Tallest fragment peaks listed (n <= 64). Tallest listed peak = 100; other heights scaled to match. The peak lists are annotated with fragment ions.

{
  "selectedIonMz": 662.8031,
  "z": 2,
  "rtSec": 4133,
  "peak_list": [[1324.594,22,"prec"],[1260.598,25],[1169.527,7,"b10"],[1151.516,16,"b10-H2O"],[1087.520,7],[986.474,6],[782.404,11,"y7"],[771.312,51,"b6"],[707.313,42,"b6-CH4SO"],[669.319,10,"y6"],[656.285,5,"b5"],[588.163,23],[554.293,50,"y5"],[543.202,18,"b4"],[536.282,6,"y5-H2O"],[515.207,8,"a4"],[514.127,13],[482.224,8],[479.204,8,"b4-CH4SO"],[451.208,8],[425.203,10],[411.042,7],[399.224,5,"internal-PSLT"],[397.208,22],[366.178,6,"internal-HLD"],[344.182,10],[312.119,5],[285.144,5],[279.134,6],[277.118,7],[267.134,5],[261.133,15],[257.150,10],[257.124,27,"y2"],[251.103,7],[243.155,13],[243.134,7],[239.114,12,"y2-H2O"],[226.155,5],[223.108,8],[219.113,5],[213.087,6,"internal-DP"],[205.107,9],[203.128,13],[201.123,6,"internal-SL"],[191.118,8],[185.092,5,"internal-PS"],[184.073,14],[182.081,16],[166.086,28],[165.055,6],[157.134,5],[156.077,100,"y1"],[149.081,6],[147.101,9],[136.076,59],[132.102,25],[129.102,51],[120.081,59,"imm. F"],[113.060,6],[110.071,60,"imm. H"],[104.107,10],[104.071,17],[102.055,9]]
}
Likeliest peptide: [Gln->pyro-Glu]-QM[Oxidation]FHLDPSLTH
Confidence: 99%
PTMs: cyclisation to pyroglutamate on the N-terminus and oxidation on M2; Elemental formula: C59H85N15O18S; Calculated mass: 1323.5918 Da; Error: -0.1 ppm; Protein's organism: Homo sapiens; Neutral mass: 1323.592 Da; Residues whose order the peaks leave open: Q1-H4, P7-L9

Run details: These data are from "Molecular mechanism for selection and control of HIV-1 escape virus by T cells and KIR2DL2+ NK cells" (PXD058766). Species listed for the study: Homo sapiens and Human immunodeficiency virus 1. Recorded for this sample: strain: CD4.221-C*12:02; material: B lymphoblastoid cells; treatment: HIV-1 NL4-3 PolV472A infection; genotype: virus Pol V472A mutant; time: 3 days post infection; extract: HLA class I peptides (W6/32 immunoprecipitation); fraction: odd fraction pool. Peptides analyzed as is, no protease digest. Instrument: Q Exactive HF.